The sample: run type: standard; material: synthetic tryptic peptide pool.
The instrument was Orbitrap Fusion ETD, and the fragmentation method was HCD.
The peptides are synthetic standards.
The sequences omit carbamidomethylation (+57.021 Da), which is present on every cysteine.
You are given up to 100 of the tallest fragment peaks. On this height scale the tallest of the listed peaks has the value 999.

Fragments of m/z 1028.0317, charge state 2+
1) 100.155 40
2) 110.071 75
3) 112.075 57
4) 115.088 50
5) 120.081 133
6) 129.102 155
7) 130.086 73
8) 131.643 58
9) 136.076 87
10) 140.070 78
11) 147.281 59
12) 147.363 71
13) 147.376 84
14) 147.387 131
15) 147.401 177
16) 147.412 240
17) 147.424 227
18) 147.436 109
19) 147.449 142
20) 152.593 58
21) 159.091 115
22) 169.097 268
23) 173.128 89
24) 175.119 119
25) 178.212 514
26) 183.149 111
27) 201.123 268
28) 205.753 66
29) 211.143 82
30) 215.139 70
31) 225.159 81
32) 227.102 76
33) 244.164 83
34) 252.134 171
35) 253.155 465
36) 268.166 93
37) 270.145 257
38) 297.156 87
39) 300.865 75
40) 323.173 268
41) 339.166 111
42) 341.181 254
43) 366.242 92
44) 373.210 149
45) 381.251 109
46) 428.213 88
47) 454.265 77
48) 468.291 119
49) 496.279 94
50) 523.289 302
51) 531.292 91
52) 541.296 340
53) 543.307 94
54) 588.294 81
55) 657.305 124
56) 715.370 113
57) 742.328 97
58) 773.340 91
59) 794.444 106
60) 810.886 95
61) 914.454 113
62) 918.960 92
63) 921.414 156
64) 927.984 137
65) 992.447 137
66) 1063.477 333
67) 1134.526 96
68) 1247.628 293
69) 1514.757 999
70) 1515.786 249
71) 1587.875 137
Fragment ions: 657.305 = y5, 921.414 = y7, 992.447 = y8, 1063.477 = y9, 1134.526 = y10, 1247.628 = y11, 1514.757 = y14, 927.984 = y18(2+), 201.123 = b2, 541.296 = b6, 918.960 = y18-H2O(2+), 523.289 = b6-H2O, 173.128 = a2, 252.134 = internal-PAT-H2O, 268.166 = internal-PAV, 270.145 = internal-PAT, 341.181 = internal-PATA, 381.251 = internal-PAVL, 110.071 = imm. H, 136.076 = imm. Y, 1515.786 = y14+i
Peptide: LSPATAPAVLAAATYLQMEH
Estimated probability: 90%
PTMs: none
Chemical formula: C92H147N23O28S
Precursor error: -0.9 ppm
Cleavages seen: 8 of 19
Observed mass: 2054.049 Da
Cleavage: one end was not made by the enzyme
Order not shown by the fragments: L1-S2, P3-A6, P7-V9, T14-Y15, L16-H20